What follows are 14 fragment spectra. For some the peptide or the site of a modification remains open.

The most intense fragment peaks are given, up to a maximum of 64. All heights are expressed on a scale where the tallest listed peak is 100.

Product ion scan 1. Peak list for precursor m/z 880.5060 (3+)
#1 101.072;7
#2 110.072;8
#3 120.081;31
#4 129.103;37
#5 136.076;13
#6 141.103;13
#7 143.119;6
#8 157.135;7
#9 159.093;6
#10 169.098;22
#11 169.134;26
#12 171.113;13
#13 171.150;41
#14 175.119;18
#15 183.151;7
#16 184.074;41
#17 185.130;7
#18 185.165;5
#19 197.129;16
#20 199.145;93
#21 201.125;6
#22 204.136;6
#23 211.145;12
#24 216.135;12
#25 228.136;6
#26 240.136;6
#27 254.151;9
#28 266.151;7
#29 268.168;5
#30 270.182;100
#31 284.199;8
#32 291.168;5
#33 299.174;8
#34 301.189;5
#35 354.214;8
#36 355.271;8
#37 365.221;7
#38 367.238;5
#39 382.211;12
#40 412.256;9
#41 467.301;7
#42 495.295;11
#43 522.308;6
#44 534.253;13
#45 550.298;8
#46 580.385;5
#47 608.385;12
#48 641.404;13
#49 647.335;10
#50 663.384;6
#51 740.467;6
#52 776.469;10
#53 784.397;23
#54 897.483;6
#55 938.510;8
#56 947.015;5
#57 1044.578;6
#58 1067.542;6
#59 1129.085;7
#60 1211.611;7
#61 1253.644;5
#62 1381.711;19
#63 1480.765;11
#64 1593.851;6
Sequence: VVALPAPVGGALLVGANELIHIDQSGK picked at isotope +1 99%
Bonds covered: 13 of 26; Measured neutral mass: 2638.496 Da (M+1 peak)
Fragment matches:
101.07: Imm-Q
110.07: Imm-H
129.10: y1-H2O
141.10: int(PA-CO)
143.12: int(VA-CO)
157.14: int(AL-CO)
169.10: int(PA)
169.13: int(PV-CO)
171.11: int(VA)
171.15: a2
183.15: int(LP-CO)
185.13: int(AL)
197.13: int(PV)
199.15: b2
204.14: y2
211.15: int(LP)
228.14: int(VGA)
254.15: int(PVG)
266.15: int(PAP)
268.17: int(APV)
270.18: b3
284.20: int(VAL)
291.17: y3
299.17: int(GGAL)
365.22: int(PAPV)
382.21: int(PVGGA)
495.30: int(PVGGAL)
534.25: y5
647.34: y6
784.40: y7
897.48: y8
1044.58: y21(2+)
1253.64: y11
1381.71: y13
1480.77: y14
1593.85: y15

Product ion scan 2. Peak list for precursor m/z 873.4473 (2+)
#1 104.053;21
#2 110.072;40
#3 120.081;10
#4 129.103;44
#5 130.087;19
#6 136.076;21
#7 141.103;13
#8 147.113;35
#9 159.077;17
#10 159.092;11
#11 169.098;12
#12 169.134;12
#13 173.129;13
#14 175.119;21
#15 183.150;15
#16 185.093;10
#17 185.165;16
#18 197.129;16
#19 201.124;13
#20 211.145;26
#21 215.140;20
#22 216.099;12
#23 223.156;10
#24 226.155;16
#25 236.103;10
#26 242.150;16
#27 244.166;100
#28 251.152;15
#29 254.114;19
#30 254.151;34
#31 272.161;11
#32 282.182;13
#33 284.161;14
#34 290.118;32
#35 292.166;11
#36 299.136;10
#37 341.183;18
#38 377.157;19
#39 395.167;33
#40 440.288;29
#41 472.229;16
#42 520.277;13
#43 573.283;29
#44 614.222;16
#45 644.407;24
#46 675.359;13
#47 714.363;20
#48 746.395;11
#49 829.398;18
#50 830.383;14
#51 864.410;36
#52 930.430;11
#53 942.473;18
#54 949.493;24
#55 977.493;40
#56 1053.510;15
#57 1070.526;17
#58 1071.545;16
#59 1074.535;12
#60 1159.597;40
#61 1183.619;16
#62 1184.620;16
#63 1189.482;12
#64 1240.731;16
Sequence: ASITGMIQLDNC[Carbamidomethyl]PVPK picked at isotope +2 99%
Bonds covered: 9 of 15; Measured neutral mass: 1744.880 Da (M+2 peak)
Fragment matches:
104.05: Imm-M
129.10: y1-H2O
130.09: y1-NH3
147.11: y1
159.08: b2
226.16: y2-H2O
244.17: y2
254.15: b3-H2O
272.16: b3
290.12: int(TGM)
440.29: y4
714.36: y6
942.47: y8
1053.51: y9-NH3
1070.53: y9
1183.62: y10
1184.62: y10 iso1

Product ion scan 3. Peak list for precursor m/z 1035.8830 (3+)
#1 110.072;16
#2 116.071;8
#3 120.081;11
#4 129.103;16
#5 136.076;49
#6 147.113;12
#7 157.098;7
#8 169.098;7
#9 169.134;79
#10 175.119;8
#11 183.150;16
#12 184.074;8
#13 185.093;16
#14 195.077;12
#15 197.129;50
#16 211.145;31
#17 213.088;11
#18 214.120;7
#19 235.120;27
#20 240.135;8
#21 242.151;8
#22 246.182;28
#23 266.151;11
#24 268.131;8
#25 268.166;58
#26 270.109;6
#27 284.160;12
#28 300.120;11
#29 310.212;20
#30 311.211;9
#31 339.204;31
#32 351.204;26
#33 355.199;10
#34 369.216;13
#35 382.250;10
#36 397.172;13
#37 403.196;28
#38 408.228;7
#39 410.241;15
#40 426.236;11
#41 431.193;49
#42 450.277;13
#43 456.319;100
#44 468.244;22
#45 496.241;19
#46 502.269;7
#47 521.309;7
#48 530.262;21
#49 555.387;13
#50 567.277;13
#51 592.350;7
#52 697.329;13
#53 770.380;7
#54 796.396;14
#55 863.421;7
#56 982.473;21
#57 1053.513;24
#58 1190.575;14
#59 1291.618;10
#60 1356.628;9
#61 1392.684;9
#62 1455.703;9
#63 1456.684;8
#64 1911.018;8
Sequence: ETSPVAAAPVATVPHTFSPDDFVNVVPIVK picked at isotope +1 60%
Measured neutral mass: 3104.627 Da (M+1 peak)
Fragment matches:
110.07: Imm-H
120.08: Imm-F
129.10: y1-H2O
147.11: y1
213.09: b2-H2O
214.12: int(AAA)
240.14: int(AAP)
242.15: int(VAA)
246.18: y2
266.15: int(SPV-H2O)
268.17: int(PVA)
284.16: int(SPV)
300.12: b3-H2O
310.21: int(VPI)
339.20: int(PVAA)
355.20: int(SPVA)
369.22: int(PVAT)
397.17: b4-H2O
410.24: int(NVVP)
456.32: y4
496.24: b5-H2O
555.39: y5
567.28: b6-H2O
1911.02: y17

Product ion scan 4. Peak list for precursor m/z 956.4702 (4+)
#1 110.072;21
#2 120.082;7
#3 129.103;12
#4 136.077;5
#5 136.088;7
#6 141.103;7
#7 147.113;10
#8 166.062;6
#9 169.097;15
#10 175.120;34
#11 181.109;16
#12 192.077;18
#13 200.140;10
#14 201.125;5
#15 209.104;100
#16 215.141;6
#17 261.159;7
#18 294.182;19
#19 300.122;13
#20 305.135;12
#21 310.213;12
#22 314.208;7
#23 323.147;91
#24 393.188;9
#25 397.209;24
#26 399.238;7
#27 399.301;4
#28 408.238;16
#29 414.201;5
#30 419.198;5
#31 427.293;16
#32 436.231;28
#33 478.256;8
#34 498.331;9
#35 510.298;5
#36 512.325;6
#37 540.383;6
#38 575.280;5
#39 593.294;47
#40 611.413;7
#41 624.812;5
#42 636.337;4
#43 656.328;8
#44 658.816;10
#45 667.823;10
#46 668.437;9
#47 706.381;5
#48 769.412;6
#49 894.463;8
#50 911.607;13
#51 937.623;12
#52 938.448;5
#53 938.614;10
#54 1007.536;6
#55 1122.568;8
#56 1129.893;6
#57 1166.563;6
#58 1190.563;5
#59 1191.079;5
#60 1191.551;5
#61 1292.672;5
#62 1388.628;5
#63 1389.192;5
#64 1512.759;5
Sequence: AHNIPALDLTTGQC[Carbamidomethyl]HITSQNHGYAVDISTLPSDFK picked at isotope +1 80%; AHNIPALDLTTGQC[Carbamidomethyl]HITSQN[Deamidated]HGYAVDISTLPSDFK 5%
Measured neutral mass: 3821.852 Da (M+1 peak)
Fragment matches, assuming the first:
110.07: Imm-H
120.08: Imm-F
129.10: y1-H2O
136.08: Imm-Y
141.10: int(PA-CO)
147.11: y1
169.10: int(PA)
181.11: a2
201.13: int(IS)
209.10: b2
215.14: int(LT)
294.18: y2
300.12: int(PSD)
305.14: b3-H2O
323.15: b3
397.21: int(PALD)
408.24: a4
436.23: b4
575.28: y5-H2O
593.29: y5
706.38: y6
894.46: y8
1007.54: y9
1122.57: y10
1292.67: y12
1512.76: y14

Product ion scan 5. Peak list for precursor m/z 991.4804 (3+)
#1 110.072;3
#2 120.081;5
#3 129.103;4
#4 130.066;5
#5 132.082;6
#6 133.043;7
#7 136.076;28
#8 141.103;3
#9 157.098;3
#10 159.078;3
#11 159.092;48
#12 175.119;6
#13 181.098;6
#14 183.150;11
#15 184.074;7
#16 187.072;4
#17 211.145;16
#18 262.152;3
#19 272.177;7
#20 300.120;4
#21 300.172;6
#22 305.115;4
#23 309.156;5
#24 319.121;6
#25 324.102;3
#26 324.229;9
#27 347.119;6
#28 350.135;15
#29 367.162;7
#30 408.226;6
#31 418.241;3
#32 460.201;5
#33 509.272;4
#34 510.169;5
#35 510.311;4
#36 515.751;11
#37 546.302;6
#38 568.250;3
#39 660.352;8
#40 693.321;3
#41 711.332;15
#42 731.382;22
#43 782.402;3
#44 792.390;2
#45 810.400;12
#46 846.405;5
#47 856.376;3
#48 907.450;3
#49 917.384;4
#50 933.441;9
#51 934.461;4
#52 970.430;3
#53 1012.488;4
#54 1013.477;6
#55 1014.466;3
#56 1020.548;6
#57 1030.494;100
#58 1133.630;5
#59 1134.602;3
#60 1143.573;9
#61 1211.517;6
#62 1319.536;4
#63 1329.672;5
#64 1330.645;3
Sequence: DAYC[Carbamidomethyl]PPNVTSDVPLLWIPSDANGAGVSR picked at isotope +1 98%
Bonds covered: 16 of 27; Measured neutral mass: 2971.419 Da (M+1 peak)
Fragment matches:
129.10: int(GV-CO)
133.04: Imm-C(cam)
136.08: Imm-Y
157.10: int(GV)
159.08: a2
159.09: Imm-W
175.12: y1
183.15: int(PL-CO)
187.07: b2
211.15: int(PL)
262.15: y2
272.18: int(LW-CO)
300.12: int(PSD)
300.17: int(LW)
309.16: int(PPN)
324.10: int(YC[Carbamidomethyl])
324.23: int(PLL)
350.14: b3
408.23: int(PPNV)
418.24: y4
509.27: int(PPNVT)
510.17: b4
510.31: int(PLLW)
515.75: y11(2+)
546.30: y6
660.35: y7
731.38: y8
846.41: y9
917.38: b8
933.44: y10
1012.49: y11-H2O
1013.48: y11-NH3
1030.49: y11
1134.60: y22(2+)
1143.57: y12
1329.67: y13

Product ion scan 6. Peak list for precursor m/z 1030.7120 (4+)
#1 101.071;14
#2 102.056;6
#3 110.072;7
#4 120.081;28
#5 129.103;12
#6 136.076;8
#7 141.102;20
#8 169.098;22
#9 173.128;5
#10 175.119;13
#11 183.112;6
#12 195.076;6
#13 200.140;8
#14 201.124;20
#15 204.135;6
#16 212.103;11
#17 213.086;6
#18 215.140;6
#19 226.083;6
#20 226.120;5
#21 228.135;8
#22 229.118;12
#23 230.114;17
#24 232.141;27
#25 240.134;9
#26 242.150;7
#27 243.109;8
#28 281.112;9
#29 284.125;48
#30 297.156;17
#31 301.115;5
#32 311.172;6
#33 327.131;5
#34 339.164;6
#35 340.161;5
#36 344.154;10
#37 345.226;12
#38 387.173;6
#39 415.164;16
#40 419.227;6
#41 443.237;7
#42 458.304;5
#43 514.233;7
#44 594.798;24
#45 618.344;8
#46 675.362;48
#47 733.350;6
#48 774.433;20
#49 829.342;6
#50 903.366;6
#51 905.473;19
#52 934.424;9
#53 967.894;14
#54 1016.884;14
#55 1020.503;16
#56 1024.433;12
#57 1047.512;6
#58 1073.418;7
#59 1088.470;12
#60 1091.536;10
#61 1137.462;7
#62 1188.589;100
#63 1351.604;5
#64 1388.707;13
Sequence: SDS[Phospho]DAASRGPPTHDENGEEIQTQNISIPADMVGC[Carbamidomethyl]IIGR picked at isotope +2 35%; SDSDAAS[Phospho]RGPPTHDENGEEIQTQNISIPADMVGC[Carbamidomethyl]IIGR picked at isotope +2 25%; S[Phospho]DSDAASRGPPTHDENGEEIQTQNISIPADMVGC[Carbamidomethyl]IIGR picked at isotope +2 20%; SDSDAASRGPPT[Phospho]HDENGEEIQTQNISIPADMVGC[Carbamidomethyl]IIGR picked at isotope +2 5%
Measured neutral mass: 4118.819 Da (M+2 peak)
Fragment matches, assuming the first:
101.07: Imm-Q
102.06: Imm-E
110.07: Imm-H
141.10: int(PA-CO)
169.10: int(PA)
173.13: int(IS-CO)
175.12: y1
183.11: int(IS-H2O)
200.14: int(NI-CO)
201.12: int(IS)
212.10: int(QT-H2O)
228.14: int(NI)
230.11: int(QT)
232.14: y2
242.15: int(IQ)
243.11: int(QN)
284.13: int(PAD)
301.12: int(ENG)
345.23: y3
415.16: int(PADM)
514.23: int(PADMV)
594.80: y11(2+)
618.34: y5
675.36: y6
774.43: y7
829.34: b9-H3PO4
903.37: b18-H3PO4(2+)
905.47: y8
967.89: b19-H3PO4(2+)
1016.88: b19(2+)
1020.50: y9
1024.43: b20-H3PO4(2+)
1073.42: b20(2+)
1088.47: b21-H3PO4(2+)
1091.54: y10
1137.46: b21(2+)
1188.59: y11
1388.71: y13

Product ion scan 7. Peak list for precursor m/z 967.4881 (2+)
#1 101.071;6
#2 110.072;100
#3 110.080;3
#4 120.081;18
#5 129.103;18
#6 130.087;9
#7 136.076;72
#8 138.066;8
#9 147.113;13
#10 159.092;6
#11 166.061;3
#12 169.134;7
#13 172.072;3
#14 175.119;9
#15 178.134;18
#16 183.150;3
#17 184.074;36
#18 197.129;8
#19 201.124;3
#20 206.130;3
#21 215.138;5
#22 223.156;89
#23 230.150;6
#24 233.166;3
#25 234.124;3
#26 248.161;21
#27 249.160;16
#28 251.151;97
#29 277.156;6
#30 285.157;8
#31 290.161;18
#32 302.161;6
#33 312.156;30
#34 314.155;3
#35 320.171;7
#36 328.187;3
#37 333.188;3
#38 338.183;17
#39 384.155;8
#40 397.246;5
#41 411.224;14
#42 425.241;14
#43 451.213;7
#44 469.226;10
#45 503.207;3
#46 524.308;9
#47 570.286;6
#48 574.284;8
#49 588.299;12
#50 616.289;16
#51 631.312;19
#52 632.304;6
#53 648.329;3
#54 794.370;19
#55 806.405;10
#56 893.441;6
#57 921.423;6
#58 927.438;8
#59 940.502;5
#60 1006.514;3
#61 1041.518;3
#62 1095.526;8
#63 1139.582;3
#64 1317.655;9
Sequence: HLSMFPVDLVYGYYTK picked at isotope +1 99%
Bonds covered: 12 of 15; Measured neutral mass: 1932.962 Da (M+1 peak)
Fragment matches:
110.07: Imm-H
120.08: Imm-F
129.10: y1-H2O
130.09: y1-NH3
136.08: Imm-Y
147.11: y1
169.13: int(PV-CO)
197.13: int(PV)
201.12: int(LS)
223.16: a2
230.15: y2-H2O
248.16: y2
251.15: b2
312.16: int(PVD)
320.17: b3-H2O
328.19: int(VDL)
338.18: b3
384.16: int(YGY)
411.22: y3
425.24: int(PVDL)
451.21: b4-H2O
469.23: b4
524.31: int(PVDLV)
574.28: y4
588.30: a5
616.29: b5
631.31: y5
794.37: y6
893.44: y7
927.44: b8
1006.51: y8
1139.58: b10
1317.66: y11

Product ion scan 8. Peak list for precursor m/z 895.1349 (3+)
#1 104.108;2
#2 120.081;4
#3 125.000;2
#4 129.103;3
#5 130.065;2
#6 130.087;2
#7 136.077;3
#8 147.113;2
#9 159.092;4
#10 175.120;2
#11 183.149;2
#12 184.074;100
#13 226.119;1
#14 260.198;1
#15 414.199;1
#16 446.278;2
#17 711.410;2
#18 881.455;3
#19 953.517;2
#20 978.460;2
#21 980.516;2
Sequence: WTYTGLQGAVVLANDLVGNTYWIK picked at isotope +1 80%; WTYTGLQGAVVLAN[Deamidated]DLVGNTYWIK 10%
Measured neutral mass: 2682.383 Da (M+1 peak)
Fragment matches, assuming the first:
129.10: y1-H2O
130.09: y1-NH3
136.08: Imm-Y
147.11: y1
159.09: Imm-W
260.20: y2
446.28: y3
881.46: y7
978.46: b9
980.52: y8

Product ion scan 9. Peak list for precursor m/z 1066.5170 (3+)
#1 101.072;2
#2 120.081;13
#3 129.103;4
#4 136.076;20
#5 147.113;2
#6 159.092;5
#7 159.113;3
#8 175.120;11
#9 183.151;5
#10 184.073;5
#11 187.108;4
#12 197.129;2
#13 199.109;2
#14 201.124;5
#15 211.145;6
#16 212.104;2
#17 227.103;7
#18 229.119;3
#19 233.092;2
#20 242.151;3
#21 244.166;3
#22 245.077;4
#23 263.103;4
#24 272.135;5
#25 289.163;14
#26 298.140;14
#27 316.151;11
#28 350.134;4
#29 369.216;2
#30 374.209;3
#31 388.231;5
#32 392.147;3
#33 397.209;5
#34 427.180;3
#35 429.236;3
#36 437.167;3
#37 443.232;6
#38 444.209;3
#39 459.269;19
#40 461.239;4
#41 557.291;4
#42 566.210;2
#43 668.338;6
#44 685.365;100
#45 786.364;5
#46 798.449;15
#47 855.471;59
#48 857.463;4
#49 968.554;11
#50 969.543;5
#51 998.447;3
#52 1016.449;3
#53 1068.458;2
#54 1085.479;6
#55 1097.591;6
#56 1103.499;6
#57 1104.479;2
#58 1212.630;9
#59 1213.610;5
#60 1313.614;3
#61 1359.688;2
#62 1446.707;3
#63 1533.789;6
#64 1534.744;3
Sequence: LSDLQNDTESPLYSVSSFDELGLPEAVNR picked at isotope +2 99%
Bonds covered: 18 of 28; Measured neutral mass: 3196.529 Da (M+2 peak)
Fragment matches:
101.07: Imm-Q
120.08: Imm-F
136.08: Imm-Y
159.11: int(SV-CO)
175.12: y1
183.15: int(PL-CO)
187.11: int(SV)
199.11: int(PE-CO)
201.12: b2
211.15: int(PL)
227.10: int(PE)
229.12: int(DL)
242.15: int(LQ)
245.08: int(DE)
263.10: int(FD)
272.14: y2-NH3
289.16: y2
298.14: b3-H2O
316.15: b3
350.13: int(SFD)
374.21: int(PLY)
388.23: y3
392.15: int(FDE)
397.21: int(GLPE)
429.24: b4
437.17: int(SSFD)
444.21: int(SDLQ)
459.27: y4
461.24: int(SPLY)
557.29: b5
668.34: y6-NH3
685.37: y6
786.36: b7
798.45: y7
855.47: y8
968.55: y9
998.45: b9-H2O
1016.45: b9
1085.48: b10-H2O
1097.59: y10
1212.63: y11
1313.61: b12
1359.69: y12

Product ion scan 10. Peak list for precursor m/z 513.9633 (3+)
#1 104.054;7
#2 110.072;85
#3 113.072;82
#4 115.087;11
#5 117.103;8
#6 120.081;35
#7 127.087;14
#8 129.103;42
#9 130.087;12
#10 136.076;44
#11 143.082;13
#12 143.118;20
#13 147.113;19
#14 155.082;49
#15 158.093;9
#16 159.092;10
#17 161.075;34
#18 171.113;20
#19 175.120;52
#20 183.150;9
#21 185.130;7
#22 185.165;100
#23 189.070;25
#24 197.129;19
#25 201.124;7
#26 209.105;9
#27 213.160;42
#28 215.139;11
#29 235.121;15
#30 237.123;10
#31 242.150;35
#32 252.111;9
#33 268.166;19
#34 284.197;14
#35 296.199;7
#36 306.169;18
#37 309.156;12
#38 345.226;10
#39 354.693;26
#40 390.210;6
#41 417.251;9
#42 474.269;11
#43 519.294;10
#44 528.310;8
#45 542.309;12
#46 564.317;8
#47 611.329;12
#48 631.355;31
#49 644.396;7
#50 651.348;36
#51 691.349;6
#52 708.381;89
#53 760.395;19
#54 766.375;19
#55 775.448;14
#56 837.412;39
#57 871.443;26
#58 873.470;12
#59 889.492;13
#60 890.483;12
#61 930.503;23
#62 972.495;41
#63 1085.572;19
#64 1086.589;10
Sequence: LVAAVLTYPHEVAR picked at isotope +1 99%
Bonds covered: 10 of 13; Measured neutral mass: 1538.868 Da (M+1 peak)
Fragment matches:
110.07: Imm-H
115.09: int(AA-CO)
136.08: Imm-Y
143.08: int(AA)
143.12: int(VA-CO)
158.09: y1-NH3
171.11: int(VA)
175.12: y1
185.17: a2
197.13: int(LT-H2O)
213.16: b2
215.14: int(LT)
235.12: int(PH)
242.15: int(VAA)
284.20: b3
306.17: y5(2+)
345.23: y3
354.69: y6(2+)
474.27: y4
611.33: y5
691.35: y6-NH3
708.38: y6
871.44: y7
972.50: y8
1085.57: y9

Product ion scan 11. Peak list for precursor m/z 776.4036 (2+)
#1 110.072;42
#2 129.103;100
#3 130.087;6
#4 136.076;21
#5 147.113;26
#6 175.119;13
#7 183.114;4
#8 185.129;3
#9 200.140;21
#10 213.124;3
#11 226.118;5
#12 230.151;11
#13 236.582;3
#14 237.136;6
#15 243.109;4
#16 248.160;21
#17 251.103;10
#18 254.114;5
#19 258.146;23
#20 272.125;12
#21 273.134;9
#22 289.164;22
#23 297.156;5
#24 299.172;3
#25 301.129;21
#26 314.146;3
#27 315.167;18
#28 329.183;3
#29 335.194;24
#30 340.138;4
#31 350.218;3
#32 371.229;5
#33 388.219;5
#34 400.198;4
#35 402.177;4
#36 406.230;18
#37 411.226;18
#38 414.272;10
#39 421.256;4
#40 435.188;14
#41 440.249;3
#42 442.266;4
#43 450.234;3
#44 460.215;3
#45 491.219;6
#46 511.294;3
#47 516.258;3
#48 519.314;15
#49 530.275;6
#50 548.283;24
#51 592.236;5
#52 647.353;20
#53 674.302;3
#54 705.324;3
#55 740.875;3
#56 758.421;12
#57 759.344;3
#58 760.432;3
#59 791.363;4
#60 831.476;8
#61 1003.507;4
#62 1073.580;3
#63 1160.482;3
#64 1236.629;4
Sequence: AKDYNQAIVHYTK picked at isotope +1 99%
Bonds covered: 10 of 12; Measured neutral mass: 1550.793 Da (M+1 peak)
Fragment matches:
110.07: Imm-H
129.10: y1-H2O
130.09: y1-NH3
136.08: Imm-Y
147.11: y1
183.11: b2-NH3
200.14: b2
230.15: y2-H2O
248.16: y2
297.16: b3-H2O
314.15: int(NQA)
315.17: b3
350.22: int(IVH)
400.20: int(VHY)
402.18: int(HYT)
411.23: y3
421.26: int(AIVH)
460.22: b4-H2O
530.28: y4-H2O
548.28: y4
647.35: y5
760.43: y6
791.36: b7
831.48: y7
1003.51: b9
1073.58: y9
1236.63: y10

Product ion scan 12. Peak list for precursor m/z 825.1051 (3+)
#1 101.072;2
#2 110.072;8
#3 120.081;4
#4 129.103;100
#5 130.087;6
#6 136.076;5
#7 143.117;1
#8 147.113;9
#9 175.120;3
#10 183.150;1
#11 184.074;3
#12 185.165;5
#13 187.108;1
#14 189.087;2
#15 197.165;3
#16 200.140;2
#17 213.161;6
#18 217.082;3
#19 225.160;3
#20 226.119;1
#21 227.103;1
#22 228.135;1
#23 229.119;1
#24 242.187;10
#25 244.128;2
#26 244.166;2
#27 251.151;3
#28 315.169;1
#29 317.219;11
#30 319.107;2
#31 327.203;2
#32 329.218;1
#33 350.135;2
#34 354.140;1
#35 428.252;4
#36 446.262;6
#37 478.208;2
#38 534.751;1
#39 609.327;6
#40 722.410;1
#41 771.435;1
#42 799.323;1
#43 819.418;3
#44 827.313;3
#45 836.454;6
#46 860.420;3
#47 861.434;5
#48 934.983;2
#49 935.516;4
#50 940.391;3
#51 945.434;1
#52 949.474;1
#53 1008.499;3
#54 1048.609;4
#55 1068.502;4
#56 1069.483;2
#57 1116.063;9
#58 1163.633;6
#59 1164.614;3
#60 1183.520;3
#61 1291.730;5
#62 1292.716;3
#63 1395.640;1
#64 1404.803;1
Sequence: LKSEEQSEHLKDLVNLYEGLK picked at isotope +1 99%
Bonds covered: 14 of 20; Measured neutral mass: 2472.293 Da (M+1 peak)
Fragment matches:
101.07: Imm-Q
110.07: Imm-H
129.10: y1-H2O
130.09: y1-NH3
136.08: Imm-Y
147.11: y1
225.16: b2-NH3
242.19: b2
317.22: y3
327.20: int(LVN)
329.22: b3
350.14: int(YEG)
354.14: int(SEH)
428.25: y4-H2O
446.26: y4
534.75: b9(2+)
609.33: y5
722.41: y6
771.44: y13(2+)
819.42: y7-NH3
836.45: y7
934.98: y16-NH3(2+)
935.52: y8
1048.61: y9
1068.50: b9
1116.06: y19(2+)
1163.63: y10
1291.73: y11
1404.80: y12

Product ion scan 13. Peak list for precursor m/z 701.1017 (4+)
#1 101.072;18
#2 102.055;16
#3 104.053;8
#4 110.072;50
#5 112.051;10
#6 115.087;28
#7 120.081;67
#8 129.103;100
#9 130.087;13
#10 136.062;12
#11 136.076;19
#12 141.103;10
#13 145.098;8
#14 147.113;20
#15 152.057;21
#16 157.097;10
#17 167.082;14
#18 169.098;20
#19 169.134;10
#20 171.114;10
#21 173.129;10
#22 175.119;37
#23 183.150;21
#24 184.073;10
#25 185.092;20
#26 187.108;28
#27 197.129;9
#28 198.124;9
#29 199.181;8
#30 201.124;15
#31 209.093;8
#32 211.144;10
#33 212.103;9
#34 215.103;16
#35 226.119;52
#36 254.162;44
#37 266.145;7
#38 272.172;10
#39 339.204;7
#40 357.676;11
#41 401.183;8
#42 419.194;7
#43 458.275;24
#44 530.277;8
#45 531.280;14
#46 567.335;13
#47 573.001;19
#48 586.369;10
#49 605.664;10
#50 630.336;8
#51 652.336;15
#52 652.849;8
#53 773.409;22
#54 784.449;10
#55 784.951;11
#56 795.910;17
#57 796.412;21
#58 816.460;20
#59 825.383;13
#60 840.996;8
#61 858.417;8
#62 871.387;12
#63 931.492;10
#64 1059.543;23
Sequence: RPHS[Phospho]AIEPQLPSFSLGADTEKPVSR picked at isotope +2 90%
Bonds covered: 10 of 24; Measured neutral mass: 2800.378 Da (M+2 peak)
Fragment matches:
101.07: Imm-Q
102.06: Imm-E
110.07: Imm-H
120.08: Imm-F
175.12: y1
187.11: b3-H2O(2+)
254.16: b2
266.15: b5-H3PO4(2+)
339.20: int(PQL)
419.19: int(PSFS)
458.28: y4
530.28: y10(2+)
531.28: b5-H3PO4
586.37: y5
630.34: y12(2+)
773.41: b7-H3PO4
795.91: y15(2+)
796.41: y15(2+) iso1
816.46: y7
871.39: b7
931.49: y8
1059.54: y10

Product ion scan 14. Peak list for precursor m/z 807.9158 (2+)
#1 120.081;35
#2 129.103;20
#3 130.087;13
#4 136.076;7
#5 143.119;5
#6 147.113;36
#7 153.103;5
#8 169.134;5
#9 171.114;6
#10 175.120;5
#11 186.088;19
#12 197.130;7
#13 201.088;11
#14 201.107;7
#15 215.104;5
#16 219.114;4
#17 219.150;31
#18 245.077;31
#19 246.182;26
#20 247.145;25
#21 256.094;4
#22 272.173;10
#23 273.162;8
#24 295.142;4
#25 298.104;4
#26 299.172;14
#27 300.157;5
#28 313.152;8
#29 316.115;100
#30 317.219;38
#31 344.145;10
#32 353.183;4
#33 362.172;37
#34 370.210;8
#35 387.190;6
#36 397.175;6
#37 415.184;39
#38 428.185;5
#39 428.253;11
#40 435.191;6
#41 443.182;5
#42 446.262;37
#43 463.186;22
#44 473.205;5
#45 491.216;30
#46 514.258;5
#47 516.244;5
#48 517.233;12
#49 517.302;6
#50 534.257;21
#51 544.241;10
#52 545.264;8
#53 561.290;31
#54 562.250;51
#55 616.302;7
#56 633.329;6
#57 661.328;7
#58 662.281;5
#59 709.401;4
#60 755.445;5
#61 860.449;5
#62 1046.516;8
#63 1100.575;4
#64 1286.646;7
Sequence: VPMGESQEGEIAIPR picked at isotope +2 20%; KGNSRAGSPAAAGQGQR picked at isotope +2 5%
Measured neutral mass: 1613.817 Da (M+2 peak)
Fragment matches, assuming the first:
169.13: a2
175.12: y1
197.13: b2
272.17: y2
755.45: y7

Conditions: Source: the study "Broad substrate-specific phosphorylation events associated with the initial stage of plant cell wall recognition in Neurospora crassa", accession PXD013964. The origin of the sample is Neurospora crassa. Proteins were proteolysed with trypsin. The experiment used Q Exactive as its mass spectrometer.